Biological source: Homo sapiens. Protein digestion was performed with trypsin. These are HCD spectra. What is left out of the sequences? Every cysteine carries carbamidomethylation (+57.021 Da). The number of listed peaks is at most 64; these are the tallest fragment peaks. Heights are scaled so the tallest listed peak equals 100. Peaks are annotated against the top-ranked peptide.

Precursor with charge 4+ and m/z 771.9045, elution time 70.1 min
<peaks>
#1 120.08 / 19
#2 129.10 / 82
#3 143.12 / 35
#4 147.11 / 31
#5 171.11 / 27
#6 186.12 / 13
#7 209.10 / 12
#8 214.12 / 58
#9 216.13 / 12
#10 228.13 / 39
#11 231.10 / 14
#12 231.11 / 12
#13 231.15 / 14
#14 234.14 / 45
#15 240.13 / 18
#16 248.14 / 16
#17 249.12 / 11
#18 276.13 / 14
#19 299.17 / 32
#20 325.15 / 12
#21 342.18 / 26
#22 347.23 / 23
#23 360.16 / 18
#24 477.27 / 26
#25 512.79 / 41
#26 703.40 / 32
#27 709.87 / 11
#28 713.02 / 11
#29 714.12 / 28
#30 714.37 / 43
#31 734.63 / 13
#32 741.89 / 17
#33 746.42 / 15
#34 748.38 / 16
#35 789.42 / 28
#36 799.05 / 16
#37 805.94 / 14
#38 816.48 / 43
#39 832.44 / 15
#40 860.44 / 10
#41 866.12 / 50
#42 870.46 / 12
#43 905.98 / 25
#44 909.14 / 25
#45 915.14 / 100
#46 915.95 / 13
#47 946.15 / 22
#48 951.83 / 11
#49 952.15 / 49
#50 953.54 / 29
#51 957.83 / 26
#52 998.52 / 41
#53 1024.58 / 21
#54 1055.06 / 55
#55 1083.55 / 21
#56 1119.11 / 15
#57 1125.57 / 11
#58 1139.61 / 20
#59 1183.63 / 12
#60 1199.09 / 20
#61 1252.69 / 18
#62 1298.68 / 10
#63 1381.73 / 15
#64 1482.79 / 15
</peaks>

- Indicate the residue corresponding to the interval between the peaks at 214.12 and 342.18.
  The difference is 128.06, which corresponds to glutamine (Q), residue mass 128.06.

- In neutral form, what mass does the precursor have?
  A neutral mass of 3083.589 Da follows from (m/z − 1.00728) × 4.

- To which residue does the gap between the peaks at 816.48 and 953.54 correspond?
  Gap: 137.06 | Match: histidine (H) | Residue mass: 137.06

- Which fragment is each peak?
  120.08 imm(F), 129.10 y1-H2O, 143.12 LG-CO internal, 147.11 y1, 171.11 LG internal, 186.12 a2, 209.10 AH internal, 214.12 b2, 216.13 y2-H2O, 228.13 VQ internal, 231.10 TE internal, 231.11 FT-H2O internal, 234.14 y2, 248.14 QF-CO internal, 249.12 FT internal, 276.13 QF internal, 299.17 LGQ internal, 325.15 b3-NH3, 342.18 b3, 347.23 y3, 477.27 y8++, 512.79 y9++, 703.40 y6, 741.89 y13++, 746.42 y20+++, 789.42 y21+++, 805.94 y14++, 816.48 y7, 832.44 y22+++, 866.12 y23+++, 870.46 y15++, 905.98 y16++, 915.14 y24+++, 953.54 y8, 957.83 y25+++, 998.52 y18++, 1024.58 y9, 1055.06 y19++, 1119.11 y20++, 1139.61 y10, 1183.63 y21++, 1252.69 y11, 1298.68 y23++, 1381.73 y12, 1482.79 y13

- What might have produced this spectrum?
  (carb)-AVQFTEEKLGQAEKTELDAHLENLLSK [0.99]

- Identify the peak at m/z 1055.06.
  The ion y19++ accounts for m/z 1055.06: the last 19 residues (LGQAEKTELDAHLENLLSK), charge 2+.

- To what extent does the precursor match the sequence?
  Calculation gives m/z 771.9017, hence an error of +3.7 ppm.